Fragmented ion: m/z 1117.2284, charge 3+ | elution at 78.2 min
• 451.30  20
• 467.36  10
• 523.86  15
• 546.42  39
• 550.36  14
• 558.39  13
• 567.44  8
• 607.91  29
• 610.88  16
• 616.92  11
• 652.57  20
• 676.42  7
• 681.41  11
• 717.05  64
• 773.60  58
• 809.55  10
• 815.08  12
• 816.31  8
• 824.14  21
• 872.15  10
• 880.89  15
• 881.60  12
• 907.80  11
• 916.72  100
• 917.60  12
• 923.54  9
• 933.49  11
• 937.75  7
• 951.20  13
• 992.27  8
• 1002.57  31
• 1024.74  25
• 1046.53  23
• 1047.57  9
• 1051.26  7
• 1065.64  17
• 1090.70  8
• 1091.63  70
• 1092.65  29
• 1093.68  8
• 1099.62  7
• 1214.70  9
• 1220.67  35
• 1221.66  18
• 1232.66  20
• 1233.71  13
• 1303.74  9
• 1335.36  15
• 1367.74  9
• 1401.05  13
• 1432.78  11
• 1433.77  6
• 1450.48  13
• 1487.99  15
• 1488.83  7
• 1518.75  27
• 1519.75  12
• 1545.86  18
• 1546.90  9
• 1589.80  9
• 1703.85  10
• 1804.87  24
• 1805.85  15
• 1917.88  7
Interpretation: [TMTpro]-AYHEQLSVAEITNAC[Trioxidation]FEPANQMVK[TMTpro] [probable, 90%]
Mods: a TMTpro tag on the N-terminus, trioxidation on C15 and a TMTpro tag on K24
Formula: C133[13C]14H231N33[15N]4O47S2
Backbone bonds with an ion: 21 of 23
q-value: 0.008
Identified fragments: b14^2 = 916.72 | y7 = 1091.63 | b10^2 = 717.05 | b11^2 = 773.60 | y7^2 = 546.42 | y8 = 1220.67 | y7+i = 1092.65 | y10 = 1518.75 | y13 = 1804.87 | b6 = 1046.53 | b12^2 = 824.14 | b8 = 1232.66 | y1 = 451.30 | b9^2 = 652.57 | y8+i = 1221.66 | b11 = 1545.86 | b16^2 = 1065.64 | y8^2 = 610.88 | b13^2 = 880.89 | y23^2 = 1487.99 | b21^2 = 1335.36 | y13+i = 1805.85 | b6^2 = 523.86 | y2 = 550.36 | b23^2 = 1450.48 | b22^2 = 1401.05 | b8+i = 1233.71 | y10+i = 1519.75 | b12-H2O^2 = 815.08 | b10 = 1432.78 | y3 = 681.41 | b5 = 933.49 | b8^2 = 616.92 | y4 = 809.55 | b13-H2O^2 = 872.15 | b5^2 = 467.36 | y12 = 1703.85 | y5 = 923.54 | b6+i = 1047.57 | b9 = 1303.74 | b11+i = 1546.90 | y9 = 1367.74 | b8-H2O = 1214.70 | y11 = 1589.80 | b7^2 = 567.44 | y16-NH3^2 = 1051.26 | b3 = 676.42 | y14 = 1917.88 | y22^3 = 937.75 | b10+i = 1433.77

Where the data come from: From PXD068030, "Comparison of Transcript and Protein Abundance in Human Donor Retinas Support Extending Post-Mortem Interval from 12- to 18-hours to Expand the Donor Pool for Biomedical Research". The sample was obtained from Homo sapiens. The peptides come from proteins digested with trypsin. Spectra were recorded on Orbitrap Eclipse using CID fragmentation. The fragment scans are low resolution (about ±0.5 m/z).